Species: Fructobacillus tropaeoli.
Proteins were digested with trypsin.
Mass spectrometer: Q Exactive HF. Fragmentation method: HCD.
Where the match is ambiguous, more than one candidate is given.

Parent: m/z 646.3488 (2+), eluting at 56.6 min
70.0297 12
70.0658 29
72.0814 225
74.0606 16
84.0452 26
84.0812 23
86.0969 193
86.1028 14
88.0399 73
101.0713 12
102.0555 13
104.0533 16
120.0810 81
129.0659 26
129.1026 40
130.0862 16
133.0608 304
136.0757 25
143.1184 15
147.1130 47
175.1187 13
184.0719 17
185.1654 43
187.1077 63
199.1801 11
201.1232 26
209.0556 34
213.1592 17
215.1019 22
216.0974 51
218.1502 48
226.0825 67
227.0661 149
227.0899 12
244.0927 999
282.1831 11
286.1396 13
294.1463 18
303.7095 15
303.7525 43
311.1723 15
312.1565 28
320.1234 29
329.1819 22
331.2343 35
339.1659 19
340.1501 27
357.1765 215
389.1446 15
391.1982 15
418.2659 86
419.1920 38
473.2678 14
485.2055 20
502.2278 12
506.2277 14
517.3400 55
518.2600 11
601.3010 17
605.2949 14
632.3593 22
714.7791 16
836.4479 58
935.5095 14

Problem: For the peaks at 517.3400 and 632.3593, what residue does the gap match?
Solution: For a gap of 115.0193, the match is aspartate (D), with residue mass 115.0269.

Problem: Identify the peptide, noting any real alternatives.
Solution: DQIVGFDVSLAK
Probability correct: 99%

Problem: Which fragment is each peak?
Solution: 72.0814 V immonium, 84.0452 Q-NH3 immonium, 84.0812 K-NH3 immonium, 86.0969 L/I immonium, 88.0399 a1, 101.0713 Q immonium, 120.0810 F immonium, 129.1026 y1-H2O, 130.0862 y1-NH3, 147.1130 y1, 185.1654 int IV-CO, 187.1077 int VS, 201.1232 y2-NH3, 213.1592 int IV, 215.1019 int DV, 216.0974 a2, 218.1502 y2, 226.0825 b2-H2O, 227.0661 b2-NH3, 244.0927 b2, 320.1234 int GFD, 329.1819 a3, 331.2343 y3, 339.1659 b3-H2O, 340.1501 b3-NH3, 357.1765 b3, 418.2659 y4, 419.1920 int VGFD, 517.3400 y5, 632.3593 y6, 836.4479 y8, 935.5095 y9